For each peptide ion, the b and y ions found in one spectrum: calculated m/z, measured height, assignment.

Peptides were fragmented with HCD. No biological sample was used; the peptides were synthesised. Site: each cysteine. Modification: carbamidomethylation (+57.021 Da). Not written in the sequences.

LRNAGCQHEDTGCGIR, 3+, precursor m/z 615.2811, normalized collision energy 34
175.119  27.3 "y1"
469.225  40.1 "b8++"
512.294  24.3 "b5"
522.730  32.6 "y9++"
533.746  38.9 "b9++"
562.277  24.7 "y5"
591.259  37.8 "b10++"
663.324  66.4 "y6"
670.294  11.9 "b12++"
672.325  28.3 "b6"
778.351  74.8 "y7"
778.820  23.3 "b14++"
800.383  79.2 "b7"
907.394  100.0 "y8"
1044.453  27.4 "y9"

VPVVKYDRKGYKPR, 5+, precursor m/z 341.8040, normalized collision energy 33
136.589  3.1 "y2++"
175.119  100.0 "y1"
197.128  16.0 "b2"
272.172  44.2 "y2"
296.197  2.1 "b3"
302.187  4.9 "y7+++"
374.727  2.3 "y6++"
394.884  5.3 "y9+++"
400.267  5.3 "y3"
437.582  15.1 "y10+++"
452.777  30.4 "y7++"
470.605  8.3 "y11+++"
503.628  3.1 "y12+++"
510.291  16.9 "y8++"
591.823  80.5 "y9++"
620.352  8.9 "y5"
655.870  67.4 "y10++"
705.404  17.1 "y11++"
748.446  9.2 "y6"

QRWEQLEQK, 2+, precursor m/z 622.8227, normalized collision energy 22
147.113  31.6 "y1"
275.171  61.6 "y2"
285.167  9.8 "b2"
404.214  11.3 "y3"
421.219  3.0 "b6++"
485.741  12.8 "b7++"
517.298  7.6 "y4"
549.770  11.9 "b8++"
558.793  4.3 "y8++"
600.289  24.8 "b4"
645.357  15.7 "y5"
728.347  19.6 "b5"
774.399  3.6 "y6"
841.432  28.8 "b6"
960.479  8.5 "y7"
970.474  100.0 "b7"
1098.533  33.5 "b8"

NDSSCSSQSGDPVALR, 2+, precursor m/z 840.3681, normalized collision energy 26
175.119  19.6 "y1"
230.077  29.3 "b2"
288.203  17.5 "y2"
317.109  10.4 "b3"
359.240  51.9 "y3"
404.141  8.5 "b4"
458.309  3.5 "y4"
555.361  100.0 "y5"
564.172  9.4 "b5"
638.801  6.9 "y12++"
651.204  8.3 "b6"
670.388  10.5 "y6"
682.317  7.4 "y13++"
725.833  13.5 "y14++"
727.410  43.4 "y7"
738.236  5.0 "b7"
783.347  1.3 "y15++"
814.442  72.2 "y8"
866.294  12.1 "b8"
942.500  31.6 "y9"
953.327  10.5 "b9"
1010.348  1.0 "b10"
1029.532  42.2 "y10"
1116.564  47.9 "y11"
1125.375  22.5 "b11"
1276.595  25.4 "y12"
1321.496  9.0 "b13"
1363.627  14.9 "y13"
1392.533  2.7 "b14"
1450.659  6.8 "y14"
1505.617  2.3 "b15"

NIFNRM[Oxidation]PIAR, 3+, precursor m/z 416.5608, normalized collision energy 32
175.119  57.7 "y1"
228.134  12.1 "b2"
228.650  3.6 "y4++"
246.156  22.7 "y2"
359.240  8.8 "y3"
375.203  1.8 "b3"
380.218  4.6 "y6++"
437.240  38.2 "y7++"
456.293  78.1 "y4"
501.763  3.3 "b8++"
510.774  100.0 "y8++"
567.316  5.5 "y9++"
603.328  6.4 "y5"

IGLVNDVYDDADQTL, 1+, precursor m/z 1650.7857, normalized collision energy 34
132.102  5.8 "y1"
171.113  29.6 "b2"
233.150  3.8 "y2"
284.197  100.0 "b3"
361.208  5.7 "y3"
383.265  27.5 "b4"
497.308  26.5 "b5"
612.335  84.8 "b6"
711.404  22.0 "b7"
874.467  5.7 "b8"
940.389  4.5 "y8"
989.494  6.5 "b9"
1104.521  6.5 "b10"
1290.585  5.8 "b12"

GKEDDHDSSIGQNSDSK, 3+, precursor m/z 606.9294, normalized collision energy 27
147.113  8.0 "y1"
186.124  12.5 "b2"
234.145  40.5 "y2"
368.167  9.9 "y7++"
399.157  14.4 "b7++"
436.204  9.4 "y4"
442.673  15.4 "b8++"
486.189  13.9 "b9++"
542.731  31.5 "b10++"
550.247  14.6 "y5"
571.241  9.7 "b11++"
678.305  19.4 "y6"
692.292  9.2 "b13++"
735.327  100.0 "y7"
793.322  47.6 "b15++"
817.332  31.7 "y15++"
848.411  11.8 "y8"
971.370  12.5 "b9"

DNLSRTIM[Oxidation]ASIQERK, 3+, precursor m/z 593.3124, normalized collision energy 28
147.113  12.6 "y1"
230.077  73.3 "b2"
280.661  3.7 "y4++"
303.214  16.6 "y2"
337.203  8.7 "y5++"
343.161  9.6 "b3"
344.175  4.4 "b6++"
380.719  14.4 "y6++"
400.717  3.8 "b7++"
416.238  10.7 "y7++"
430.193  1.6 "b4"
432.257  9.2 "y3"
474.234  18.6 "b8++"
489.755  17.2 "y8++"
509.753  14.4 "b9++"
546.298  6.7 "y9++"
553.269  8.3 "b10++"
560.315  62.6 "y4"
586.294  4.8 "b5"
596.821  3.2 "y10++"
673.399  32.9 "y5"
674.872  9.8 "y11++"
687.342  12.7 "b6"
718.388  100.0 "y12++"
760.431  27.0 "y6"
774.930  65.9 "y13++"
800.426  18.6 "b7"
816.412  9.3 "b14++"
831.468  28.3 "y7"
947.461  4.5 "b8"
978.504  9.3 "y8"
1018.499  3.4 "b9"
1105.531  6.1 "b10"

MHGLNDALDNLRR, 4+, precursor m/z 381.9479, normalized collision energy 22
175.119  2.1 "y1"
222.656  0.2 "y3++"
262.824  2.9 "y6+++"
269.107  4.7 "b2"
277.131  2.3 "b5++"
279.677  12.8 "y4++"
286.503  1.2 "y7+++"
324.846  0.5 "y8+++"
326.128  10.4 "b3"
331.220  0.3 "y2"
334.645  7.7 "b6++"
337.191  48.8 "y5++"
370.163  0.9 "b7++"
393.733  100.0 "y6++"
429.251  27.5 "y7++"
439.212  6.0 "b4"
465.248  1.1 "y12+++"
486.765  20.1 "y8++"
543.786  1.8 "y9++"
553.255  4.3 "b5"
558.347  0.3 "y4"
668.282  14.3 "b6"
739.319  1.7 "b7"